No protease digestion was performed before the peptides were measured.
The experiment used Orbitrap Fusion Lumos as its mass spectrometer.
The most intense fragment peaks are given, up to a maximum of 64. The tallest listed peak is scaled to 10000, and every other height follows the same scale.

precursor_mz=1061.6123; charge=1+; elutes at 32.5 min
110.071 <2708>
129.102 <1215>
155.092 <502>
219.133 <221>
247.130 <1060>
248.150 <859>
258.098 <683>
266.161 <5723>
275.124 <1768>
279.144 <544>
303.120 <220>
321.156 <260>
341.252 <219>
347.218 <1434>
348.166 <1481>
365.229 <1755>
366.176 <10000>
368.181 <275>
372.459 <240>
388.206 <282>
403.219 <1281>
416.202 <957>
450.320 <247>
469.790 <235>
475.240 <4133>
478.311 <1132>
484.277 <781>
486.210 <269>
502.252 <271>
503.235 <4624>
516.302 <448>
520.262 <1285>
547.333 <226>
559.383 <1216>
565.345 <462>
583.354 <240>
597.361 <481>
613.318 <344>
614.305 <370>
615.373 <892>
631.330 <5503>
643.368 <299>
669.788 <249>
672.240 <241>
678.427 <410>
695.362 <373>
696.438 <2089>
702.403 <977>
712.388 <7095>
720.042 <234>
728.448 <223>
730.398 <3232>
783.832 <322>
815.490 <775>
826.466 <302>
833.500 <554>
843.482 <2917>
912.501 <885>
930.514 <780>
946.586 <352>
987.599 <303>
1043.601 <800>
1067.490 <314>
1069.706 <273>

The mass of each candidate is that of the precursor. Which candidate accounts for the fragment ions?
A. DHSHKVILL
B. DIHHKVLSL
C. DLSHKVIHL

The peptide is DIHHKVLSL (B).

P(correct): 0.99
Assignments:
  110.071 imm. H
  219.133 y2
  247.130 int(HH-CO)
  266.161 int(HK)
  275.124 int(HH)
  341.252 int(KVL)
  365.229 int(HKV)
  366.176 b3
  388.206 int(IHH)
  403.219 int(HHK)
  475.240 a4
  478.311 int(HKVL)
  503.235 b4
  516.302 int(IHHK)
  559.383 y5
  613.318 b5-H2O
  614.305 b5-NH3
  631.330 b5
  678.427 y6-H2O
  696.438 y6
  702.403 a6
  712.388 b6-H2O
  730.398 b6
  815.490 y7-H2O
  833.500 y7
  843.482 b7
  912.501 b8-H2O
  930.514 b8
  946.586 y8
  1043.601 precursor-H2O